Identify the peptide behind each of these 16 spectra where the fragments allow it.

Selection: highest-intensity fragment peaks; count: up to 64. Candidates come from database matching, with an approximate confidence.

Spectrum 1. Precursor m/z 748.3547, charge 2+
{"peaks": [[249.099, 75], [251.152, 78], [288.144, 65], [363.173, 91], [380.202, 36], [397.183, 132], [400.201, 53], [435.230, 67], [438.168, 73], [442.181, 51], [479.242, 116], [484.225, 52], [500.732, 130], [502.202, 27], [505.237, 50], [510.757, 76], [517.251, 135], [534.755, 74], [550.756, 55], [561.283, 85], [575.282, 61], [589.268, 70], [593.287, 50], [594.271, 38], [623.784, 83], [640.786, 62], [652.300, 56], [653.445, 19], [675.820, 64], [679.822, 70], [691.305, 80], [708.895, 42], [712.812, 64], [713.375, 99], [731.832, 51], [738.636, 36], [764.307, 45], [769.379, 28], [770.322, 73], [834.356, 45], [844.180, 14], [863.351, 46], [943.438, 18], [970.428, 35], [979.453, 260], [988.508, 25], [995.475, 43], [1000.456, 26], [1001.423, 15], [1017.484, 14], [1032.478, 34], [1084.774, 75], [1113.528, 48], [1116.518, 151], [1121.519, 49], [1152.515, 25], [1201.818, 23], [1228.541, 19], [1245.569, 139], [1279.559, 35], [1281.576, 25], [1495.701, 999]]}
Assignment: HIEHPVMSSMEAK, 0.99
Calculated mass: 1494.6959 Da | Explained intensity: 45% | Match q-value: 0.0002 | Protein match: Dynein axonemal heavy chain 17 (Dnah17, Q69Z23) | Species: Mus musculus | Neutral mass: 1494.695 Da
Annotation:
- p, 1495.70
- y9, 979.45
- y10, 1116.52
- y11, 1245.57
- b4, 517.25
- b9-H2O++, 500.73
- b6, 713.38
- b2, 251.15
- y12++, 679.82
- y6, 652.30
- b9-H2O, 1000.46
- y11-NH3, 1228.54

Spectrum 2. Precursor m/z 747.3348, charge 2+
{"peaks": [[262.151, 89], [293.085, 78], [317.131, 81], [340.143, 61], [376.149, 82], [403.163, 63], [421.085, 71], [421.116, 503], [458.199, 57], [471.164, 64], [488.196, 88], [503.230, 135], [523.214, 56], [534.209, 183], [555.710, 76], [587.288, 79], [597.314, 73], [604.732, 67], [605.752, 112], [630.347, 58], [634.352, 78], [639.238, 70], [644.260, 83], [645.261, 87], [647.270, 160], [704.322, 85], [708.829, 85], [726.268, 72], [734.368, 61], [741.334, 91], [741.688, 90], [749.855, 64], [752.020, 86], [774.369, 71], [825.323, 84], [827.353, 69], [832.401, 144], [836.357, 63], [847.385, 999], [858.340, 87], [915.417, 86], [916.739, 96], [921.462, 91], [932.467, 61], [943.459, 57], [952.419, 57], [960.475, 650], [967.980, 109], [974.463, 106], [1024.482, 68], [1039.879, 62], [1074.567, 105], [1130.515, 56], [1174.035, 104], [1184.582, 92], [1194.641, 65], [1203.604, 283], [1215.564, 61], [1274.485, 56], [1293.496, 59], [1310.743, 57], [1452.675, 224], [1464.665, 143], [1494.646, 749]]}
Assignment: C[Carbamidomethyl]MEIINVEAGDSR, 0.90
Calculated mass: 1492.6650 Da | Explained intensity: 31% | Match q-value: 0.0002 | Protein match: Glycoprotein-N-acetylgalactosamine 3-beta-galactosyltransferase 1 (C1galt1, Q9JJ06) | Species: Mus musculus | Neutral mass: 1492.655 Da
Annotation:
- y8, 847.39
- y9, 960.48
- b3, 421.12
- b4, 534.21
- y11-H2O, 1184.58
- y2, 262.15
- y9-NH3, 943.46

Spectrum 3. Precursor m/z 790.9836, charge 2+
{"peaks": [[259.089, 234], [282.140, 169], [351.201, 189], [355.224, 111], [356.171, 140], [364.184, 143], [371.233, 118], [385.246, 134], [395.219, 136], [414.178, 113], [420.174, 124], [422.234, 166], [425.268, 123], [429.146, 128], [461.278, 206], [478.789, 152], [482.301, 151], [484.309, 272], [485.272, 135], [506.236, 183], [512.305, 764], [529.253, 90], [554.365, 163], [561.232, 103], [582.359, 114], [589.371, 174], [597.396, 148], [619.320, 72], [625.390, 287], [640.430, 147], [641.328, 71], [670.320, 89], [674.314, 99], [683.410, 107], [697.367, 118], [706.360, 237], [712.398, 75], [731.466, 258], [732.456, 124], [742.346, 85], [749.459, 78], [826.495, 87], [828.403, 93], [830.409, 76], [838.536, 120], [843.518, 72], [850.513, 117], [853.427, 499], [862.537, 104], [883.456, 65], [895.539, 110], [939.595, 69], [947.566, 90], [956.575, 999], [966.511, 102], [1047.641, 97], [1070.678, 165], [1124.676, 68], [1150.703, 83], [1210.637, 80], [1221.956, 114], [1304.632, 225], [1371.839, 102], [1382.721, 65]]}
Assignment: LPTTVLPQLTLTGVK, 0.60
Neutral mass: 1579.953 Da
Annotation:
- y9, 956.58
- b5, 512.31
- b6, 625.39
- a5, 484.31
- y7, 731.47
- y9++, 478.79
- a6, 597.40
- b8, 850.51
- y11-H2O, 1150.70

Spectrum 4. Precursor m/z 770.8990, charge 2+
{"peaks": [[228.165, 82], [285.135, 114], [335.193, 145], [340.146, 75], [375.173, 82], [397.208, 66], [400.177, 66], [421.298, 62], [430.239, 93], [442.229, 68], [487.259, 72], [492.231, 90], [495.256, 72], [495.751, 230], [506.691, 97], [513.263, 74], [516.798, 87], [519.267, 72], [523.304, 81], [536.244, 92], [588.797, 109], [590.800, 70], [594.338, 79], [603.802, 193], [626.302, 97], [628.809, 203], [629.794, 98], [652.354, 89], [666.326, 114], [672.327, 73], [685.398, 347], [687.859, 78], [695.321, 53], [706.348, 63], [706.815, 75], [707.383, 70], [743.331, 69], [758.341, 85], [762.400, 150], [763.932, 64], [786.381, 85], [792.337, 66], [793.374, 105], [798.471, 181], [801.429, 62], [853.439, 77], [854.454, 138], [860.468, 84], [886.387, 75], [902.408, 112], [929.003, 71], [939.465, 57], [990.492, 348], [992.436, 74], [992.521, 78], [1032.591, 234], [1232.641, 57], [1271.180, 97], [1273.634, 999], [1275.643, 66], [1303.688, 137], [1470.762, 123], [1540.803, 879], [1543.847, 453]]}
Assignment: APVPWHNIYQSTK, 0.99
Calculated mass: 1539.7834 Da | Explained intensity: 30% | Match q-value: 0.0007 | Protein match: Dynein axonemal heavy chain 3 (Dnah3, Q8BW94) | Species: Mus musculus | Neutral mass: 1539.783 Da
Annotation:
- y10, 1273.63
- y8, 990.49
- y8++, 495.75
- y10-NH3++, 628.81
- b10++, 603.80
- p-NH3++, 762.40
- y3, 335.19
- y9++, 588.80
- y5, 626.30
- y7, 853.44
- b11-H2O, 1275.64

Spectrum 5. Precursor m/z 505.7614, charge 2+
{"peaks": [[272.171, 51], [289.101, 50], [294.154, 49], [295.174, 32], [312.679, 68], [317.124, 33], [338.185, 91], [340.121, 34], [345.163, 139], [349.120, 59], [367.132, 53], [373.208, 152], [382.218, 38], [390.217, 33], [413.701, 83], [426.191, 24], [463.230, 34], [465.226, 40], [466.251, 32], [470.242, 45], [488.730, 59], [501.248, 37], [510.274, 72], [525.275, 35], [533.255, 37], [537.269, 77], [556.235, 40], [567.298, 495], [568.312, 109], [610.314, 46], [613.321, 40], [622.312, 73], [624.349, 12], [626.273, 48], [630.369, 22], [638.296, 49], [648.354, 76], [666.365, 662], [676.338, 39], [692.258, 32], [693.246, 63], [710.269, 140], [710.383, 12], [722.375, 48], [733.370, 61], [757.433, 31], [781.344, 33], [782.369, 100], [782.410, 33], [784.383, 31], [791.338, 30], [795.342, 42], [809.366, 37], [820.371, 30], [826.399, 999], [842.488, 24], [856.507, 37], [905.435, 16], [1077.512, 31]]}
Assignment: AIC[Carbamidomethyl]VGHTPR, 0.99
Calculated mass: 1009.5127 Da | Explained intensity: 57% | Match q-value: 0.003 | Protein match: Profilin-3 (Pfn3, Q9DAD6) | Species: Mus musculus | Neutral mass: 1009.508 Da
Annotation:
- y7, 826.40
- y6, 666.37
- y5, 567.30
- b3, 345.16
- y7++, 413.70
- y6-H2O, 648.35
- y4, 510.27
- y2, 272.17
- b6, 638.30
- internal VGH, 294.15
- a6, 610.31
- y8++, 470.24
- b5, 501.25
- y7-NH3, 809.37
- internal C[Carbamidomethyl]VG, 317.12

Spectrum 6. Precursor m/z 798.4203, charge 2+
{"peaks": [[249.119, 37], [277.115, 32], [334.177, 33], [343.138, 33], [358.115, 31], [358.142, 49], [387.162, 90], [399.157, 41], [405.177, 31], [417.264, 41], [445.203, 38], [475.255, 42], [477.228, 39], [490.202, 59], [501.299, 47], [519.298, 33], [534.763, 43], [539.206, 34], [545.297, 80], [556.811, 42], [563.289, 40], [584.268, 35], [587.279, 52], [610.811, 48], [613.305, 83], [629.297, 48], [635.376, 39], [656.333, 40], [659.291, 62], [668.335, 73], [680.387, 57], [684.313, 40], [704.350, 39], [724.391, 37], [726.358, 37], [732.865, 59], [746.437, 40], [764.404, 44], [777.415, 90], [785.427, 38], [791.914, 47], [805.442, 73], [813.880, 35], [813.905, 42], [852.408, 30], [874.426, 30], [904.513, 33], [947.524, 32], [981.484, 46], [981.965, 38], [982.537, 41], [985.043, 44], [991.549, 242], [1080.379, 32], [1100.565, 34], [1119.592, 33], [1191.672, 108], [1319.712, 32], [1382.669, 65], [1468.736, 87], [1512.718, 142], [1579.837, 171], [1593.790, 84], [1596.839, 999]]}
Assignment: EFQSLSVFIDSVPK, 0.90
Calculated mass: 1594.8243 Da | Explained intensity: 18% | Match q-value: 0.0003 | Protein match: Enkurin (Enkur, Q6SP97) | Species: Mus musculus | Neutral mass: 1594.826 Da
Annotation:
- y9, 991.55
- y11, 1191.67
- b3-H2O, 387.16
- y5, 545.30
- y7, 805.44
- b5-H2O, 587.28
- a2, 249.12
- y8, 904.51
- y12, 1319.71
- b2, 277.12
- b3, 405.18

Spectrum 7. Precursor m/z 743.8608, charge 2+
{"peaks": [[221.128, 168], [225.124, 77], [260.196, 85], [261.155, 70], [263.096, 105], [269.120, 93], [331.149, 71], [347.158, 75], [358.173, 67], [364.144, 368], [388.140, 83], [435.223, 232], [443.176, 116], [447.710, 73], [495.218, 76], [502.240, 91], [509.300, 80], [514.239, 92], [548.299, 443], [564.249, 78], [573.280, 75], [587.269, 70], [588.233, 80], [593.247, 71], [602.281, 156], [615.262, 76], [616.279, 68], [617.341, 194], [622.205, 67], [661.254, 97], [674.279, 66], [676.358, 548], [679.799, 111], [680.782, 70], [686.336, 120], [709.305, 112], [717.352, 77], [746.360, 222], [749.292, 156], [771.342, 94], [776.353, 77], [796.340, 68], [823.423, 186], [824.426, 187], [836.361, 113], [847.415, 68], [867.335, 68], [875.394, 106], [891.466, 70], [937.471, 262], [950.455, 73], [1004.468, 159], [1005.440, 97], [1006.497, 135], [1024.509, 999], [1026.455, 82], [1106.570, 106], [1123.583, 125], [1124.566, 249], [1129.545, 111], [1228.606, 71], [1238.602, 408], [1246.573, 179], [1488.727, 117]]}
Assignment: TFDVSNFQNSSIK, 0.99
Calculated mass: 1485.7100 Da | Explained intensity: 43% | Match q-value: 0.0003 | Protein match: Angiotensin-converting enzyme (Ace, P09470) | Species: Mus musculus | Neutral mass: 1485.707 Da
Annotation:
- y9, 1024.51
- y6, 676.36
- y5, 548.30
- y11, 1238.60
- b3, 364.14
- y8, 937.47
- y7 13C, 824.43
- y7, 823.42
- a2, 221.13
- y9-H2O, 1006.50
- y10, 1123.58
- y2, 260.20

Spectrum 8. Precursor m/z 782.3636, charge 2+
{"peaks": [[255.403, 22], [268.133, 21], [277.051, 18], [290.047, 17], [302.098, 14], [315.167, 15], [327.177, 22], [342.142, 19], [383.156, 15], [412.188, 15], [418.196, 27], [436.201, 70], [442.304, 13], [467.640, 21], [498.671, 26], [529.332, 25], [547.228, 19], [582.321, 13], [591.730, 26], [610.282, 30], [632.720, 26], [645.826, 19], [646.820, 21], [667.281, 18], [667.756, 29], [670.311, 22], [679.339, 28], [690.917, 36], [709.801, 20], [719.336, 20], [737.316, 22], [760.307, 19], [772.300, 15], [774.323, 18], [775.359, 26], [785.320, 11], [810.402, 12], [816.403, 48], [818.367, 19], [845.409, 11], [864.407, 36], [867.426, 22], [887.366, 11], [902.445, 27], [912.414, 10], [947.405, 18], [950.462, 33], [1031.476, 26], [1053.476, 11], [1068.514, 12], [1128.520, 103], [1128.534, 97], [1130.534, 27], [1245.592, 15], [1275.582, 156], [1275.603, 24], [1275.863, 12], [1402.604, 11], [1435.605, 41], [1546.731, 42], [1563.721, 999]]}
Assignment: KC[Carbamidomethyl]FPESHTTEATR, 0.90
Calculated mass: 1562.7147 Da | Explained intensity: 49% | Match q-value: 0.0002 | Protein match: Bleomycin hydrolase (Blmh, Q8R016) | Species: Mus musculus | Neutral mass: 1562.713 Da
Annotation:
- p, 1563.72
- y10, 1128.53
- b3, 436.20
- y8, 902.45
- b3-H2O, 418.20
- y9, 1031.48
- y11, 1275.60
- y12-NH3++, 709.80

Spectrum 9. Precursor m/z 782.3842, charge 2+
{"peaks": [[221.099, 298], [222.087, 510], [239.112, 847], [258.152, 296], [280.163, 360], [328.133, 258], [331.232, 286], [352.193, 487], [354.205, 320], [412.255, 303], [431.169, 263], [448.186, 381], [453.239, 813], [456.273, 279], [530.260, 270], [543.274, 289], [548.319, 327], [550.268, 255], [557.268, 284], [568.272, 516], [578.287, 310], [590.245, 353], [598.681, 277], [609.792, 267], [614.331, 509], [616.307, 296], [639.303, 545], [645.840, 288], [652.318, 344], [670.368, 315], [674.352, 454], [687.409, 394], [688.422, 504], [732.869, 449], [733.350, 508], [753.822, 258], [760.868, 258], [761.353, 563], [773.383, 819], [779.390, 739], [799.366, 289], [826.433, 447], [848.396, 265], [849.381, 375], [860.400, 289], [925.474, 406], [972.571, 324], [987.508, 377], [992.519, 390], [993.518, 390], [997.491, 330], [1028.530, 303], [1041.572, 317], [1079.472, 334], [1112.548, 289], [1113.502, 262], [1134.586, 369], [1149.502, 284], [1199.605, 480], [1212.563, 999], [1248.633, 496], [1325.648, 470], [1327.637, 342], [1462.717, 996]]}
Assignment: THLHPSFHGHHEK, 0.90
Calculated mass: 1562.7491 Da | Explained intensity: 20% | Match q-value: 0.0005 | Protein match: Cadherin domain-containing protein (Cdh11, Q8C7Q6) | Species: Mus musculus | Neutral mass: 1562.754 Da
Annotation:
- y10, 1212.56
- y12, 1462.72
- b2, 239.11
- p-H2O++, 773.38
- b3, 352.19
- y11, 1325.65
- b2-H2O, 221.10
- y4, 550.27

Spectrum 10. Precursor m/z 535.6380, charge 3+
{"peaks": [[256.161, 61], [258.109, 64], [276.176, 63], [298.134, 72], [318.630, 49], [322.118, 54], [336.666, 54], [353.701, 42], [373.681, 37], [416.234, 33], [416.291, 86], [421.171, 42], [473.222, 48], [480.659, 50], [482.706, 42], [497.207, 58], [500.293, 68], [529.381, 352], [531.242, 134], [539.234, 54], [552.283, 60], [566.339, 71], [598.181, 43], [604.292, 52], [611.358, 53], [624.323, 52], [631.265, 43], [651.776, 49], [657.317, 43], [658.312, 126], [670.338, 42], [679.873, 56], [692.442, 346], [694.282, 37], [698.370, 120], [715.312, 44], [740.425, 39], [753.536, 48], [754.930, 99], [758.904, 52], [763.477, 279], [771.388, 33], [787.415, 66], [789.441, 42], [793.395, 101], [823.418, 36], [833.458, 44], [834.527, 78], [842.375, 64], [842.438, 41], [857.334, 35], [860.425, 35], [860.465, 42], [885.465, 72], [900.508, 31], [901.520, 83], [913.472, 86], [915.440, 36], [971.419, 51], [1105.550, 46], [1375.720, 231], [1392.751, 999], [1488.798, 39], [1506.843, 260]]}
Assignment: VLQRNC[Carbamidomethyl]AAYLKLR, 0.50; else VIQRNC[Carbamidomethyl]AAYLKLR, 0.50
Neutral mass: 1603.892 Da
Annotation under the best match:
- y11, 1392.75
- y4, 529.38
- y5, 692.44
- y6, 763.48
- y11-NH3, 1375.72
- y3, 416.29
- b8, 913.47
- y7, 834.53
- a8, 885.47
- b5, 611.36
- b7, 842.44
- y12-NH3, 1488.80
- b6, 771.39

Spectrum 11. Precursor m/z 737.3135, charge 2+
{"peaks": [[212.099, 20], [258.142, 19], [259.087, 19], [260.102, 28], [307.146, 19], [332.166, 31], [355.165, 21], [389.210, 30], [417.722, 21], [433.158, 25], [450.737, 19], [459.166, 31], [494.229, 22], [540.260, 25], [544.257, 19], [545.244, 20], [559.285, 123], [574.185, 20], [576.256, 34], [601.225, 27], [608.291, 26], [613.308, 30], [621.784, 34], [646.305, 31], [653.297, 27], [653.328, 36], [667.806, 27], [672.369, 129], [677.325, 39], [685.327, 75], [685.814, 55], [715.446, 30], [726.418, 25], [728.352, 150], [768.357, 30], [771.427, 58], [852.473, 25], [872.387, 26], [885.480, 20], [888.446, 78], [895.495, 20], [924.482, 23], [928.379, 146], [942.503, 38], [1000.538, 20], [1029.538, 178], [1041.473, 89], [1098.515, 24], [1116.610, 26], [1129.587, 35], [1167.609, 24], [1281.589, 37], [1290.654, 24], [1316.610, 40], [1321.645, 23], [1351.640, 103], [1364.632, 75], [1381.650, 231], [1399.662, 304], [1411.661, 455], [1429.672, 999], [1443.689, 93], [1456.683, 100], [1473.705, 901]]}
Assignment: [Acetyl]-MMQIC[Carbamidomethyl]DTYNQK, 0.90
Calculated mass: 1472.6098 Da | Explained intensity: 7% | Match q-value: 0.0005 | Protein match: Mid1-interacting protein 1 (Mid1ip1, Q9CQ20) | Species: Mus musculus | Neutral mass: 1472.612 Da
Annotation:
- y7, 928.38
- y8, 1041.47
- y5, 653.33
- y9-H2O++, 576.26
- y6, 768.36
- y3, 389.21
- b3, 433.16
- y2-NH3, 258.14

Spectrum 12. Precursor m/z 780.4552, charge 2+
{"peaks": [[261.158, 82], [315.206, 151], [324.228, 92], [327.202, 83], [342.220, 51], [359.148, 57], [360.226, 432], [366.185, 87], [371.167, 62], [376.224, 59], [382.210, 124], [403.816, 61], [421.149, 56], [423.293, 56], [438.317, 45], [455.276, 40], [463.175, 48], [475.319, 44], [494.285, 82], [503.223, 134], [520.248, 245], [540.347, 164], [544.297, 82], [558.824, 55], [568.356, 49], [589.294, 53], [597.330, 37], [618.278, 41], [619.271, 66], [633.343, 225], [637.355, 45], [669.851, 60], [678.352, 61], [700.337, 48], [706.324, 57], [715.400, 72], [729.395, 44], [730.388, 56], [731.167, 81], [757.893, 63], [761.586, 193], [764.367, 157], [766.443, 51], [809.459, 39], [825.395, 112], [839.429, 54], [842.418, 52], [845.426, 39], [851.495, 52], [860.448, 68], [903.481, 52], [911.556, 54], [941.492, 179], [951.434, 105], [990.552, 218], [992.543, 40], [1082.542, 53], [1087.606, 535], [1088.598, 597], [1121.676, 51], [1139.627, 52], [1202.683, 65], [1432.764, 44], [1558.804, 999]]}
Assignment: IVFIPLLMLC[Carbamidomethyl]NVK, 0.98
Calculated mass: 1558.8979 Da | Explained intensity: 32% | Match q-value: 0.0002 | Protein match: Equilibrative nucleoside transporter 1 (Slc29a1, Q9JIM1) | Species: Mus musculus | Neutral mass: 1558.896 Da
Annotation:
- y9, 1087.61
- b3, 360.23
- y4, 520.25
- y5, 633.34
- y8, 990.55
- y6, 764.37
- y4-NH3, 503.22
- internal IPL, 324.23
- y9++, 544.30
- y12-NH3++, 715.40
- y7-NH3, 860.45
- b3-H2O, 342.22

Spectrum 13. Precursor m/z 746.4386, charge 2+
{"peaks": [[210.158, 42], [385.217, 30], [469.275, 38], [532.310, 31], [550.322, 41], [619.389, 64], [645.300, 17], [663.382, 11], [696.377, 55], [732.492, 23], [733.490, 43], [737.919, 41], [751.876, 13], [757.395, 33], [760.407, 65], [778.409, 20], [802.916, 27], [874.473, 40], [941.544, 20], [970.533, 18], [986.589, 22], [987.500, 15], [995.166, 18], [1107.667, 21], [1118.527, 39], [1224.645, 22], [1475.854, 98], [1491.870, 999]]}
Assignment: RLDFLDILLFAR, 0.90
Calculated mass: 1490.8609 Da | Explained intensity: 66% | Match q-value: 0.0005 | Neutral mass: 1490.863 Da
Annotation:
- p, 1491.87
- b6, 760.41
- y5, 619.39
- p-NH3++, 737.92
- b9++, 550.32
- b3, 385.22
- y9, 1107.67

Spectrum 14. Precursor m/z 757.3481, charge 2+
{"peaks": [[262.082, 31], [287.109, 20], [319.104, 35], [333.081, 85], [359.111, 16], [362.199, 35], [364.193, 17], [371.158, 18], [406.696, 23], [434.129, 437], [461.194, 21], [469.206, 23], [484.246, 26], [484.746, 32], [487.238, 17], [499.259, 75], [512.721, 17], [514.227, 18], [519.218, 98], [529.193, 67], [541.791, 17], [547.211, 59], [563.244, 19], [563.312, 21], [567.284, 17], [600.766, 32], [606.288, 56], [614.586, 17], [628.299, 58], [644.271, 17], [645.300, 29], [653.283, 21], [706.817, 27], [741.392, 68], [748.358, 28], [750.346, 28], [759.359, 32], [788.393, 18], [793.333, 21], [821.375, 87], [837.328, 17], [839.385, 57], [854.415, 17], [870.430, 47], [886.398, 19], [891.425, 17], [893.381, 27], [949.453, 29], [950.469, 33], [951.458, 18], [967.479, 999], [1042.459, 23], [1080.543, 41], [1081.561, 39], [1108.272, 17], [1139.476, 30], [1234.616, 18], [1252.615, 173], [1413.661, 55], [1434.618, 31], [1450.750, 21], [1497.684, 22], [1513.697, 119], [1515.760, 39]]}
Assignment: TC[Carbamidomethyl]GDIPELEHGSAK, 0.99
Calculated mass: 1512.6879 Da | Explained intensity: 65% | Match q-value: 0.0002 | Protein match: Complement factor H (Cfh, P06909) | Species: Mus musculus | Neutral mass: 1512.682 Da
Annotation:
- y9, 967.48
- b4, 434.13
- y12, 1252.62
- a5, 519.22
- y5, 499.26
- y7, 741.39
- b5, 547.21
- y6, 628.30
- internal PELEH, 606.29
- y8, 870.43
- y10, 1080.54
- b3, 319.10
- y4, 362.20
- y9-NH3, 950.47
- b2, 262.08
- y9-H2O, 949.45
- p-H2O++, 748.36
- y13++, 706.82
- y9++, 484.25
- b8, 886.40
- y12-H2O, 1234.62
- b6, 644.27

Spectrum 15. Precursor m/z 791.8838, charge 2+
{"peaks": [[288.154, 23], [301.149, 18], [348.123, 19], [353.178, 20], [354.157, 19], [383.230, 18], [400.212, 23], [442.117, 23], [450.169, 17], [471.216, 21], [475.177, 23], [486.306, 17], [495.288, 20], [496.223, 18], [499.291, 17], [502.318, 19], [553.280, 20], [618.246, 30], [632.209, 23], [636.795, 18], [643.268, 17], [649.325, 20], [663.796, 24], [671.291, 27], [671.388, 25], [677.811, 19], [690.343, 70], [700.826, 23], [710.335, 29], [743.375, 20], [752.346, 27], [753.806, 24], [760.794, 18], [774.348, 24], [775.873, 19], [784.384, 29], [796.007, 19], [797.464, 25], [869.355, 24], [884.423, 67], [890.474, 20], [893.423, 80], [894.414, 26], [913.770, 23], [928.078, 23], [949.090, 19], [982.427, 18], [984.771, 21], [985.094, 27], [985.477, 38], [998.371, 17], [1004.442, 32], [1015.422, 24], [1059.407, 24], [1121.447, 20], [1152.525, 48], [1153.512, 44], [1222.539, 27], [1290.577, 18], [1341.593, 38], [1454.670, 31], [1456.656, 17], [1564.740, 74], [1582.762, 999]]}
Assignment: KLTSMESQSDDITK, 0.90
Calculated mass: 1581.7556 Da | Explained intensity: 51% | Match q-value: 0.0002 | Protein match: Dynein axonemal intermediate chain 1 (Dnai1, Q8C0M8) | Species: Mus musculus | Neutral mass: 1581.753 Da
Annotation:
- p, 1582.76
- y8, 893.42
- b6, 690.34
- y10, 1153.51
- y12, 1341.59
- y9-H2O, 1004.44
- y13, 1454.67
- y12++, 671.29
- b11, 1222.54

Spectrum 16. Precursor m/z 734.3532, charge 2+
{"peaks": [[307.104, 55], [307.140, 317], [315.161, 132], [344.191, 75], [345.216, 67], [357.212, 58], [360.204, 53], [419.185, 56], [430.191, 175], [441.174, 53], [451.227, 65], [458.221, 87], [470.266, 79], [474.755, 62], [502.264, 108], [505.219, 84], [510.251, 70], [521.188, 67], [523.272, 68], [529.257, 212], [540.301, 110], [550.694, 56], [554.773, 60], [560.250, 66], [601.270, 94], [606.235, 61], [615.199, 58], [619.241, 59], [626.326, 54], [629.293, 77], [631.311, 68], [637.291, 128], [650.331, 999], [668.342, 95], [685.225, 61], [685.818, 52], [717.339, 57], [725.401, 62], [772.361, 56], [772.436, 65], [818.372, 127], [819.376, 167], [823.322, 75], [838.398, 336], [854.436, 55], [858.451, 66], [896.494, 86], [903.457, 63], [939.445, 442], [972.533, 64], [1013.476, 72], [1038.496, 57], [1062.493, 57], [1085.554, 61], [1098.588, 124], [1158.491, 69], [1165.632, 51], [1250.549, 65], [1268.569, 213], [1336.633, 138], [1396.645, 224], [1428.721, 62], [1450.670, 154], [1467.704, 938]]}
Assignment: AKDDVTGMPFVC[Carbamidomethyl]K, 0.99
Calculated mass: 1466.6898 Da | Explained intensity: 43% | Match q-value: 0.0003 | Protein match: Dynein axonemal heavy chain 3 (Dnah3, Q8BW94) | Species: Mus musculus | Neutral mass: 1466.692 Da
Annotation:
- y5, 650.33
- y8, 939.45
- y7, 838.40
- y2, 307.14
- y12, 1396.65
- y11, 1268.57
- b5, 529.26
- b4, 430.19
- b3, 315.16
- b8, 818.37
- b9++, 458.22
- y11-H2O, 1250.55
- b10, 1062.49
- y9, 1038.50

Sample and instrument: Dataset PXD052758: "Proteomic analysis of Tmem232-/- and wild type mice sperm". Taxonomy: Mus musculus. The sample was digested using trypsin. Data were collected on timsTOF Pro. Multiply charged fragments may be listed at their singly charged m/z, since the data were charge-deconvoluted.